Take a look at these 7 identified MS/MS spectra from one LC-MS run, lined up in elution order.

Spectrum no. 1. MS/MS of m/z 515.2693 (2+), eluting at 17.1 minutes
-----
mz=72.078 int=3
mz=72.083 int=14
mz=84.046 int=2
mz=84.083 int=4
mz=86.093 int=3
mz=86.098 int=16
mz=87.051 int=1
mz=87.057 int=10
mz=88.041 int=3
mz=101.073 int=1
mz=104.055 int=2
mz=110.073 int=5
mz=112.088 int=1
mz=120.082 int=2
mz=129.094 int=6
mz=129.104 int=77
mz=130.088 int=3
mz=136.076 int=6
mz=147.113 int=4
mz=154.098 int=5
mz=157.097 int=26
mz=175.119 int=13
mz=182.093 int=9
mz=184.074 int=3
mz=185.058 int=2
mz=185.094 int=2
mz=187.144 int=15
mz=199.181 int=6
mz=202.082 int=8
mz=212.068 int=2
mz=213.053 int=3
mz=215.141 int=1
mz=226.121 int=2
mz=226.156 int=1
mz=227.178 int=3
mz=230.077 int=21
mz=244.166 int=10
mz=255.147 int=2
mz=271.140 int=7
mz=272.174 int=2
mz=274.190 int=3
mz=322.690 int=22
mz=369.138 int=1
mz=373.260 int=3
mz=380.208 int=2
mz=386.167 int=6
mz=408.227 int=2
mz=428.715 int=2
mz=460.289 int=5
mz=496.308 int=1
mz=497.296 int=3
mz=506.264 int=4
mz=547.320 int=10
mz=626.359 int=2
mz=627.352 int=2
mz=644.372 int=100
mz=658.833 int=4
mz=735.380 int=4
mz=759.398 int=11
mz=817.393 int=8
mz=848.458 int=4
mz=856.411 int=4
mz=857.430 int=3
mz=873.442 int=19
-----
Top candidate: GVNDPSSVVR (0.99)
Calculated mass: 1028.5251 Da | Precursor mass error: -1.0 ppm | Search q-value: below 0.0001 | Source protein: Importin N-terminal domain-containing protein (NEZAVI_LOCUS1864, A0A9P0H2X1)
Marked peaks: imm V at 72.083, imm R-17 at 112.088, a2 at 129.104, b2 at 157.097, y1 at 175.119, internal PS at 185.094, internal ND-28 at 202.082, internal ND at 230.077, b3 at 271.140, y2 at 274.190, y6^2 at 322.690, b4-17 at 369.138, y3 at 373.260, y7^2 at 380.208, b4 at 386.167, y8-17^2 at 428.715, y4 at 460.289, p-18^2 at 506.264, y5 at 547.320, y6-18 at 626.359, y6-17 at 627.352, y6 at 644.372, y7 at 759.398, y8-17 at 856.411, y8 at 873.442

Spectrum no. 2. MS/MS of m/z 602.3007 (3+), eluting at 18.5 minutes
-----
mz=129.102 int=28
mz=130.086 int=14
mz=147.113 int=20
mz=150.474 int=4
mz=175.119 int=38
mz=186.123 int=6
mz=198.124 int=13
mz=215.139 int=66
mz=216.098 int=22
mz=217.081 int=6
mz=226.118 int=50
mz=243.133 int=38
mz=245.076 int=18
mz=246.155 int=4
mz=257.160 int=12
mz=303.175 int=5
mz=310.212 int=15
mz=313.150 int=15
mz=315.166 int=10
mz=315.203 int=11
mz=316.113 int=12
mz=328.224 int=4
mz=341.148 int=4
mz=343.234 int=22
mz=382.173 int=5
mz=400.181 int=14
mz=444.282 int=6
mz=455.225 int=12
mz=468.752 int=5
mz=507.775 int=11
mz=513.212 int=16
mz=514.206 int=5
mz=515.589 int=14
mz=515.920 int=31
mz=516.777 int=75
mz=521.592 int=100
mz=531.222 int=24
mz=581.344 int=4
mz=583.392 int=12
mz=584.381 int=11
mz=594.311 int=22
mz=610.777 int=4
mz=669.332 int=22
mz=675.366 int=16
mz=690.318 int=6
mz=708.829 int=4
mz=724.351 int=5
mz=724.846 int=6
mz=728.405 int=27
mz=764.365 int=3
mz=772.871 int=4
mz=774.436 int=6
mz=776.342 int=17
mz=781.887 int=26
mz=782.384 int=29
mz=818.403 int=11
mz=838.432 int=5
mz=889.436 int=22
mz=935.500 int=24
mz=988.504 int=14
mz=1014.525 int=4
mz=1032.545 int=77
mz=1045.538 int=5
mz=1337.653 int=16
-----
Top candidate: IEPQSSMPPEQHTPVK (0.99)
Calculated mass: 1803.8825 Da | Precursor mass error: -1.3 ppm | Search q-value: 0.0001 | Source protein: DRBM domain-containing protein (NEZAVI_LOCUS9285, A0A9P0HDN6)
Marked peaks: y1-18 at 129.102, y1-17 at 130.086, y1 at 147.113, a2 at 215.139, b2 at 243.133, internal PQS at 313.150, y3 at 343.234, internal PQSS at 400.181, y4 at 444.282, y9-18^2 at 507.775, y9^2 at 516.777, y14^3 at 521.592, internal PQSSM at 531.222, y5 at 581.344, y12^2 at 669.332, internal PPEQHT at 690.318, y13-18^2 at 724.351, y13-17^2 at 724.846, y14-18^2 at 772.871, y14^2 at 781.887, y14^2 13C at 782.384, y7 at 838.432, y8 at 935.500, y9-18 at 1014.525, y9 at 1032.545, y12 at 1337.653

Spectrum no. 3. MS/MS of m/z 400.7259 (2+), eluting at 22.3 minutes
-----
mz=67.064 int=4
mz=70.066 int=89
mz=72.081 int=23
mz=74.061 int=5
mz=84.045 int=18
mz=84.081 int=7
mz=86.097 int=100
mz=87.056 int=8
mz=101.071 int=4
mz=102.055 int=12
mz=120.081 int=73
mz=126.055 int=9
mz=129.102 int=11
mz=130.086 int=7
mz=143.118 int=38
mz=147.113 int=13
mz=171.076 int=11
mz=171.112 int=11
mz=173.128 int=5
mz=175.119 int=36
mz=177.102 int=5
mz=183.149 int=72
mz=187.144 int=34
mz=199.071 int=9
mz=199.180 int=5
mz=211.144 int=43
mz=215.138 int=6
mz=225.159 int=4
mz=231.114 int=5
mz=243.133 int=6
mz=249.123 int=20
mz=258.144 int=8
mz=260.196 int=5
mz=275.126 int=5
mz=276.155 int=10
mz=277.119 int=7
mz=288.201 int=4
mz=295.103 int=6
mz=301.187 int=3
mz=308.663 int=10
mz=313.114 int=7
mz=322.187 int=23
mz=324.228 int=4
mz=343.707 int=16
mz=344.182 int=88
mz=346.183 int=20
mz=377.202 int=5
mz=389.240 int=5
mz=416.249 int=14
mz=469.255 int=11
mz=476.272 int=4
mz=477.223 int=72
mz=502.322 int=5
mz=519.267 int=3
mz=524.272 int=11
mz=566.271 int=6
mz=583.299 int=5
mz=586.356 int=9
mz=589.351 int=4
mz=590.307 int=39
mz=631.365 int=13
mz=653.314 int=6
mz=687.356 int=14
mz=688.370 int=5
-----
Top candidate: LPIMGNR (0.95)
Calculated mass: 799.4374 Da | Precursor mass error: -0.2 ppm | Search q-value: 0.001 | Source protein: NADP-dependent oxidoreductase domain-containing protein (NEZAVI_LOCUS1984, A0A9P0E9G3)
Marked peaks: imm P at 70.066, imm L/I at 86.097, imm N at 87.056, y1 at 175.119, a2 at 183.149, b2 at 211.144, b3 at 324.228, y6^2 at 344.182, y3 at 346.183, y4 at 477.223, y5 at 590.307, y6 at 687.356

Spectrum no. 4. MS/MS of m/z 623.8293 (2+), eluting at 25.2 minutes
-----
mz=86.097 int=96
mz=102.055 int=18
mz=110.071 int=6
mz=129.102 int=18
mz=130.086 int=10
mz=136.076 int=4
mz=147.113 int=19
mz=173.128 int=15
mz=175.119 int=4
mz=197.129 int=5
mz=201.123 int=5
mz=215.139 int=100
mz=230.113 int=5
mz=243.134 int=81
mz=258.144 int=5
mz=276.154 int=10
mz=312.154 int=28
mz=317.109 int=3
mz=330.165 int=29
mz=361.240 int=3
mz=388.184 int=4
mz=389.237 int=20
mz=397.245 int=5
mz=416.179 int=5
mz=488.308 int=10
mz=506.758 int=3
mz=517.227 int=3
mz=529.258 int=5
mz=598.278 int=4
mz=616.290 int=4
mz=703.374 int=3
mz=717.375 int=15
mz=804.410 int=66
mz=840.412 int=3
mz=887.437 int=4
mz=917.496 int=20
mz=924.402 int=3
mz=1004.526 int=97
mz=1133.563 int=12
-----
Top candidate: LESISNDVIEK (0.99)
Calculated mass: 1245.6452 Da | Precursor mass error: -1.0 ppm | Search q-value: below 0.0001 | Source protein: Insulin-degrading enzyme (NEZAVI_LOCUS941, A0A9P0E3V3)
Marked peaks: imm L/I at 86.097, imm E at 102.055, y1-18 at 129.102, y1-17 at 130.086, y1 at 147.113, internal SI-28 at 173.128, internal SI at 201.123, a2 at 215.139, b2 at 243.134, y2-18 at 258.144, y2 at 276.154, b3-18 at 312.154, internal SND at 317.109, b3 at 330.165, y3 at 389.237, internal SNDV at 416.179, y4 at 488.308, y6 at 717.375, y7 at 804.410, b8-18 at 840.412, y8 at 917.496, y9 at 1004.526, y10 at 1133.563

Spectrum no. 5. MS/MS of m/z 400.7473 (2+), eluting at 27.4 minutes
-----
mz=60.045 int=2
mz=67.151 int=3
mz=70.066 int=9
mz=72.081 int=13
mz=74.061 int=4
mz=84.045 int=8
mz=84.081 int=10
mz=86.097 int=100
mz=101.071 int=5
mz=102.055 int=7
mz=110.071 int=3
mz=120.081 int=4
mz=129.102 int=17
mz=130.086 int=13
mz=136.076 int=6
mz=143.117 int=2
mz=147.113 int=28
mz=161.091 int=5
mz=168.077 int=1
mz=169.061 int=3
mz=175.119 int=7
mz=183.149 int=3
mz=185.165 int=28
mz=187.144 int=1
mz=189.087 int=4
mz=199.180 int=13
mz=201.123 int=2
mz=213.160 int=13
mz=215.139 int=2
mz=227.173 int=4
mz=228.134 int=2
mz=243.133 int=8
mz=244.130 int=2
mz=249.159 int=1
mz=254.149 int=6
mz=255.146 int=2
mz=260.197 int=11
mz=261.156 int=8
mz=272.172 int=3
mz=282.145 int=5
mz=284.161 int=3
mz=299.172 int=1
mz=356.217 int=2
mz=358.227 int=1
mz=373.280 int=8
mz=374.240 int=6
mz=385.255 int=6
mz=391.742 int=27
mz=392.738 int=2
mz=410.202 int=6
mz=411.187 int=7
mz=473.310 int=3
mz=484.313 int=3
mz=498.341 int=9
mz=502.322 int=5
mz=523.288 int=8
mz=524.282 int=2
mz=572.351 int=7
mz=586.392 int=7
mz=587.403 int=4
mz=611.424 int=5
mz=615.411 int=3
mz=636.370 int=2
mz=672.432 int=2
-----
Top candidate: QGLELIK (0.99)
Calculated mass: 799.4804 Da | Precursor mass error: -0.4 ppm | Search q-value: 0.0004 | Source protein: Enolase (NEZAVI_LOCUS12831, A0A9P0HMG5)
Marked peaks: imm E-18 at 84.045, imm K-17 at 84.081, imm L/I at 86.097, a1 at 101.071, imm E at 102.055, y1-18 at 129.102, y1-17 at 130.086, y1 at 147.113, b2-18 at 168.077, b2-17 at 169.061, internal LI-28 at 199.180, internal LE-28 at 215.139, internal LI at 227.173, internal LE at 243.133, y2 at 260.197, b3-17 at 282.145, b3 at 299.172, internal LEL at 356.217, y3 at 373.280, p-18^2 at 391.742, b4-18 at 410.202, b4-17 at 411.187, y4-18 at 484.313, y4 at 502.322, b5-18 at 523.288, y5 at 615.411, b6-18 at 636.370, y6 at 672.432

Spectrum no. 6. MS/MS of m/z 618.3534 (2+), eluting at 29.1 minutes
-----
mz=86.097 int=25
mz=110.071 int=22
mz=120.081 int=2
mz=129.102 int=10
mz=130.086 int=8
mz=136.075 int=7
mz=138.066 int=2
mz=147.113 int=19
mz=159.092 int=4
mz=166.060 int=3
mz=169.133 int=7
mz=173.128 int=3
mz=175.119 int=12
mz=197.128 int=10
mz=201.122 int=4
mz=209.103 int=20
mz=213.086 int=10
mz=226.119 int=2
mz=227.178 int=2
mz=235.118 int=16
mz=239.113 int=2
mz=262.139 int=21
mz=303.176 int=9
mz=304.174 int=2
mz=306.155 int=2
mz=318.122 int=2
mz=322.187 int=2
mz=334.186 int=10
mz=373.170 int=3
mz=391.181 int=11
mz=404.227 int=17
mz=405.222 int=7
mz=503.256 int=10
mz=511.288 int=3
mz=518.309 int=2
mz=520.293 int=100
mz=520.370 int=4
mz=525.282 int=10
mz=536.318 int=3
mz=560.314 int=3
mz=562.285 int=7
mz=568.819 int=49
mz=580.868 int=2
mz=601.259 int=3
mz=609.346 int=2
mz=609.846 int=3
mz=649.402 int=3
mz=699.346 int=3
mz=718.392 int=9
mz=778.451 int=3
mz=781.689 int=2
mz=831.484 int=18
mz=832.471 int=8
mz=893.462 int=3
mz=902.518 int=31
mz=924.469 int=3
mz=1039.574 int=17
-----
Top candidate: VPHALTLIEDK (0.99)
Calculated mass: 1234.6921 Da | Precursor mass error: +0.1 ppm | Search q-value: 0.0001 | Source protein: peptidylamidoglycolate lyase (NEZAVI_LOCUS3900, A0A9P0E7T0)
Marked peaks: imm L/I at 86.097, imm H at 110.071, y1-18 at 129.102, y1-17 at 130.086, y1 at 147.113, a2 at 169.133, b2 at 197.128, internal HA at 209.103, internal PH at 235.118, y2 at 262.139, internal PHA at 306.155, internal HAL at 322.187, b3 at 334.186, y3-18 at 373.170, y3 at 391.181, b4 at 405.222, y9-18^2 at 511.288, b5 at 518.309, y9^2 at 520.293, y10-17^2 at 560.314, y10^2 at 568.819, p-18^2 at 609.346, p-17^2 at 609.846, y6 at 718.392, y7 at 831.484, y8 at 902.518, y9 at 1039.574

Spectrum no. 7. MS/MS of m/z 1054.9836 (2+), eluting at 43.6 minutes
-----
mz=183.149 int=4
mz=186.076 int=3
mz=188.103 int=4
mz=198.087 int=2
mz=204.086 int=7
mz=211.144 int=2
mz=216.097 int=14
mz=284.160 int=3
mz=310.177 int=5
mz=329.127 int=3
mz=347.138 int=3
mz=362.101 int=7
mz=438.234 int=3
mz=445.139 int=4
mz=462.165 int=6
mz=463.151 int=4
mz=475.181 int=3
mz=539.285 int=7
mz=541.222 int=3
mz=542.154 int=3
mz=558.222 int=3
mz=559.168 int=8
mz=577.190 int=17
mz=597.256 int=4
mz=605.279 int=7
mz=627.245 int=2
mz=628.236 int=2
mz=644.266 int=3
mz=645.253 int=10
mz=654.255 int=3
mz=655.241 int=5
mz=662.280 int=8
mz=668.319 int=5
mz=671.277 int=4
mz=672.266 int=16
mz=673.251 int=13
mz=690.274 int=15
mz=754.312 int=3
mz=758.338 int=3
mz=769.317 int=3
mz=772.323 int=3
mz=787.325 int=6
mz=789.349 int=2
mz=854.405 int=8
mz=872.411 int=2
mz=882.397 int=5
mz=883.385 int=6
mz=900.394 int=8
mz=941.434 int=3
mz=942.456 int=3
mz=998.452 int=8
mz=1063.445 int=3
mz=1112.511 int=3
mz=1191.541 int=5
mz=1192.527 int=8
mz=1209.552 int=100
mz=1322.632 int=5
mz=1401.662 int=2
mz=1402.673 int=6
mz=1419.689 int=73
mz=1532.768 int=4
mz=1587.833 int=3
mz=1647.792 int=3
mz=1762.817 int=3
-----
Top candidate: NTMDDLPIPNGSWETQYK (0.99)
Calculated mass: 2107.9521 Da | Precursor mass error: +0.3 ppm | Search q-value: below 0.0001 | Source protein: Deltamethrin resistance protein prag01 domain-containing protein (NEZAVI_LOCUS11374, A0A9P0MU30)
Marked peaks: internal LP-28 at 183.149, a2 at 188.103, b2-18 at 198.087, internal LP at 211.144, b2 at 216.097, y2 at 310.177, b3-18 at 329.127, b3 at 347.138, internal MDD at 362.101, y3 at 438.234, b4-17 at 445.139, b4 at 462.165, internal TMDD at 463.151, internal MDDL at 475.181, y4 at 539.285, b5 at 577.190, y10^2 at 605.279, a6 at 662.280, y5 at 668.319, internal PNGSWE at 671.277, b6-18 at 672.266, b6-17 at 673.251, b6 at 690.274, b7-18 at 769.317, b7 at 787.325, y6 at 854.405, b8-18 at 882.397, b8-17 at 883.385, y7 at 941.434, y8 at 998.452, y10-18 at 1191.541, y10-17 at 1192.527, y10 at 1209.552, y11 at 1322.632, y12-17 at 1402.673, y12 at 1419.689, y13 at 1532.768, y14 at 1647.792, y15 at 1762.817

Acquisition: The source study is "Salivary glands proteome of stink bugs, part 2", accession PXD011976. Organism(s): Nezara viridula. Recorded for this sample: material: salivary glands; sex and stage: mature female; extract: soluble protein extract, trypsin digest. The peptides result from digestion with trypsin. Tandem mass spectra were obtained on Q Exactive Plus.